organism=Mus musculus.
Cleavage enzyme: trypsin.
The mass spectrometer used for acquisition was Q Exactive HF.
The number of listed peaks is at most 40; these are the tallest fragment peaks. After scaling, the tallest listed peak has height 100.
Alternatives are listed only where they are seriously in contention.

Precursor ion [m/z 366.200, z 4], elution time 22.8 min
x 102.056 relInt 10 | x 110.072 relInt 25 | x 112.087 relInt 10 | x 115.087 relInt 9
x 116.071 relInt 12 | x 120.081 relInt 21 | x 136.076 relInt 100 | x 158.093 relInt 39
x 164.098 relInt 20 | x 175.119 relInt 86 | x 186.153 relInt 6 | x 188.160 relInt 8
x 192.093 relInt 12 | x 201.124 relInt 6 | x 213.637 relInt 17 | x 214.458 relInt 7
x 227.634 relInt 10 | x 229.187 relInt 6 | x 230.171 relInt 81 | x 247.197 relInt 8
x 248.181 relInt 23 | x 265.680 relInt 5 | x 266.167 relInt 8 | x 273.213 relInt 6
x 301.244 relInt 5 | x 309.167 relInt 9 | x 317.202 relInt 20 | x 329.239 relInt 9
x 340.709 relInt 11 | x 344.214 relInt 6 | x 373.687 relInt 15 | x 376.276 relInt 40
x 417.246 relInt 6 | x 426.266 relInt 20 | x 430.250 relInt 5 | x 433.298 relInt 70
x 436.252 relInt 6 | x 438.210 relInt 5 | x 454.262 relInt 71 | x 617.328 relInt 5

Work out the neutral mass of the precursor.
Neutral mass: 1460.771 Da; formula: (m/z − 1.00728) × 4.

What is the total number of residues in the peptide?
A total of 9 residues.

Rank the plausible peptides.
(tmt)-SHYEEGPGK(tmt) (secure, 99%)

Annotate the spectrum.
* 102.056 = immonium E
* 110.072 = immonium H
* 136.076 = immonium Y
* 227.634 = b2 2+
* 230.171 = tag ion
* 265.680 = y3 2+
* 309.167 = b3 2+
* 317.202 = b1
* 373.687 = b4 2+
* 376.276 = y1
* 426.266 = a2
* 433.298 = y2
* 436.252 = b2-H2O
* 438.210 = b5 2+
* 454.262 = b2
* 617.328 = b3

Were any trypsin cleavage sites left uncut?
Missed cleavages: none.

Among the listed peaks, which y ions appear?
y1, y2 and y3.

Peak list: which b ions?
b1, b2, b3, b4 and b5.